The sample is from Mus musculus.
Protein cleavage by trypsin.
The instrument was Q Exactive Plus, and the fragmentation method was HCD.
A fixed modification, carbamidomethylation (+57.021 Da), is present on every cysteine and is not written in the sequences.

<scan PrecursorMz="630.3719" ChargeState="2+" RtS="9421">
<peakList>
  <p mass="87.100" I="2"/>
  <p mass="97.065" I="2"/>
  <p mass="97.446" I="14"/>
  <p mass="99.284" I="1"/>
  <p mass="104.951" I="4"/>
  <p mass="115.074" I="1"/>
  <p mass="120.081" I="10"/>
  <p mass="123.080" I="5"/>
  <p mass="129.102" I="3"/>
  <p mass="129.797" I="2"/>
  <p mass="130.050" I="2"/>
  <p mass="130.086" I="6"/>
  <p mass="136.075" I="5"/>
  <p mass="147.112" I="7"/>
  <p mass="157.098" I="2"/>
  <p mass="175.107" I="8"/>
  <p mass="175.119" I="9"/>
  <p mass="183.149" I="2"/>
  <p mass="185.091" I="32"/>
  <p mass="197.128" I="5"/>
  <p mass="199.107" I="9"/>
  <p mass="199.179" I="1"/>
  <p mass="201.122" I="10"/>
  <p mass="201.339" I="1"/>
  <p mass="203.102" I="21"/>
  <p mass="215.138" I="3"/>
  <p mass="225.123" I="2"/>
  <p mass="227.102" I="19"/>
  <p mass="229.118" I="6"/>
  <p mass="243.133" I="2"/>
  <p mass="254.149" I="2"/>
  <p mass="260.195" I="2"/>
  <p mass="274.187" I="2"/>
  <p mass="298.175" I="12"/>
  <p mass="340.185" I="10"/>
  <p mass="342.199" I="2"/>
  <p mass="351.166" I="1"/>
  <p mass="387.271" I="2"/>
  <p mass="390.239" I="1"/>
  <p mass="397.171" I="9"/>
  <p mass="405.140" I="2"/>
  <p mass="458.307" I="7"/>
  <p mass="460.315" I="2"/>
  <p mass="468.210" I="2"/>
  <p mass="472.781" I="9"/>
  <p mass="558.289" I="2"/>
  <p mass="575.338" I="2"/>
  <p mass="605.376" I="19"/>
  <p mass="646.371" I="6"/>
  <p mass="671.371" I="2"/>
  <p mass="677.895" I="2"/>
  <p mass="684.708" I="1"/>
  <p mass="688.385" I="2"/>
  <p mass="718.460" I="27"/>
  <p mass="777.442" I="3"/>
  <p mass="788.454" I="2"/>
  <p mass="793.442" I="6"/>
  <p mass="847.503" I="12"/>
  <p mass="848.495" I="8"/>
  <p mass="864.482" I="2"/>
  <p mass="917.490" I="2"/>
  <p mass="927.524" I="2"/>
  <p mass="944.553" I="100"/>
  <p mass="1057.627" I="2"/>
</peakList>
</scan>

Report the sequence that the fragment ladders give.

Precursor: m/z 630.3719; charge: 2+; neutral mass: 1258.729 Da.

y ladder as read from the C-terminus, with water plus a proton (19.018) as the base:
y1 175.119: +156.101 = R
y2 274.187: +99.068 = V
y3 387.271: +113.084 = L/I
y4 458.307: +71.036 = A
y5 605.376: +147.069 = F
y6 718.460: +113.084 = L/I
y7 847.503: +129.043 = E
y8 944.553: +97.050 = P
From: last y ion; to: whole peptide (MH+); difference: 315.18 = an unassigned stretch

Result: [315.18]PELFALVR, incomplete where a mass is shown. Leu and Ile weigh the same, so both are written L.

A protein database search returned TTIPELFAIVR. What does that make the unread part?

315.18 Da is TTI, whose residues add up to 315.179.
Calculated mass 1258.729 Da; observed 1258.729 Da.

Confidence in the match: 99%
Labelled peaks: imm(F) 120.081; a2 175.107; y1 175.119; b2-H2O 185.091; internal TI-H2O 197.128; internal PE-CO 199.107; b2 203.102; internal TI 215.138; internal EL-H2O 225.123; internal PE 227.102; internal EL 243.133; y2 274.187; b3-H2O 298.175; internal IPE 340.185; y3 387.271; y4 458.307; y8++ 472.781; internal PELFA 558.289; y5 605.376; internal PELFAI 671.371; y6 718.460; y7 847.503; y8-NH3 927.524; y8 944.553